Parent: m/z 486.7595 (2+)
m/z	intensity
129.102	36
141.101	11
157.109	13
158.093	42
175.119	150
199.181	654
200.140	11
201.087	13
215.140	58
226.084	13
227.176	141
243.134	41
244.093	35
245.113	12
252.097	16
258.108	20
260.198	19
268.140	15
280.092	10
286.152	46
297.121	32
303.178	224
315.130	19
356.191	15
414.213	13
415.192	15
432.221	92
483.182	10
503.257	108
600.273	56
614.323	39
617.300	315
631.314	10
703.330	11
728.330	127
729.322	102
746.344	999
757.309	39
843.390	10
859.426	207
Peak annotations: 175.119 y1 | 303.178 y3 | 432.221 y4 | 503.257 y5 | 617.300 y6 | 746.344 y7 | 859.426 y8 | 227.176 b2 | 157.109 y1-H2O | 158.093 y1-NH3 | 286.152 y3-NH3 | 414.213 y4-H2O | 415.192 y4-NH3 | 600.273 y6-NH3 | 728.330 y7-H2O | 729.322 y7-NH3 | 199.181 a2 | 201.087 internal AE | 215.140 internal IE-CO | 226.084 internal EN-H2O | 243.134 internal IE | 244.093 internal EN | 258.108 internal AEG | 297.121 internal ENA-H2O | 315.130 internal ENA
Interpretation: IIENAEGAR (near certain, 99%)
Formula: C40H69N13O15; Monoisotopic mass: 971.5036 Da; Precursor mass error: +0.9 ppm; Explained intensity: 93%; Bond coverage: 7 of 8; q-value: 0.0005; Precursor neutral mass: 971.504 Da; Stretches of unproven order: G7-A8

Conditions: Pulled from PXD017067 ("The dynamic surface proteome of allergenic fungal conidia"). Recorded for this sample: material: resting conidia. The proteins underwent trypsin digestion. Data acquired on Q Exactive.